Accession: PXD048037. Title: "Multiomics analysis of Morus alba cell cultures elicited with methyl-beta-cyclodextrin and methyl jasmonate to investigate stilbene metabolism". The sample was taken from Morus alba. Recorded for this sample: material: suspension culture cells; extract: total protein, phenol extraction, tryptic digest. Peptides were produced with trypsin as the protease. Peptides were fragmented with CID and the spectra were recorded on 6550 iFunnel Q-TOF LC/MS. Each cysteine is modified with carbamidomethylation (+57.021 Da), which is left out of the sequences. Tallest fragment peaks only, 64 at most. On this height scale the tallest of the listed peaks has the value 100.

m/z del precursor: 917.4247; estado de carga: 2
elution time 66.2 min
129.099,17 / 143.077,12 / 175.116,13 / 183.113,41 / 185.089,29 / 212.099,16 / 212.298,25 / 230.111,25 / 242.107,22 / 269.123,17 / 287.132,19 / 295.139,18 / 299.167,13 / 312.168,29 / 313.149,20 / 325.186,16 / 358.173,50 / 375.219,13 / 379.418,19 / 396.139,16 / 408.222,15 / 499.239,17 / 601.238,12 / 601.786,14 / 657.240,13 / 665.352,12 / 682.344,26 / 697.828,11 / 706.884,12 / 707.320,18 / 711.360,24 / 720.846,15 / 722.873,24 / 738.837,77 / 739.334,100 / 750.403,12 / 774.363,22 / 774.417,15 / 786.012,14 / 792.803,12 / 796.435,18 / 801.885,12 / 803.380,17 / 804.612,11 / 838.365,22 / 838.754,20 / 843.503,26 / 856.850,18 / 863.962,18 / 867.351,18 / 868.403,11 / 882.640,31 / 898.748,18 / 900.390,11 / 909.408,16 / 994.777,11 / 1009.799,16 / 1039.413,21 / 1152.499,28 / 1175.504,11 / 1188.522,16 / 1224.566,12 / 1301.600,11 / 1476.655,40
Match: SAAGAPNLLGDCPFCQR
Confidence: 99%
Mods: only the fixed ones
Elemental formula: C76H120N24O25S2
Precursor mass error: +2.8 ppm
Bonds covered: 10 of 16
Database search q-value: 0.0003
Peak assignments: 739.334 -> y12²⁺ iso1, 738.837 -> y12²⁺, 358.173 -> b5, 1476.655 -> y12, 1152.499 -> y9, 682.344 -> b8, 230.111 -> b3, 838.365 -> y15²⁺, 774.363 -> y13²⁺, 1039.413 -> y8, 287.132 -> b4, 707.320 -> y5, 867.351 -> y6, 269.123 -> b4-H2O, 325.186 -> int(PNL), 212.099 -> b3-H2O, 175.116 -> y1, 1224.566 -> b13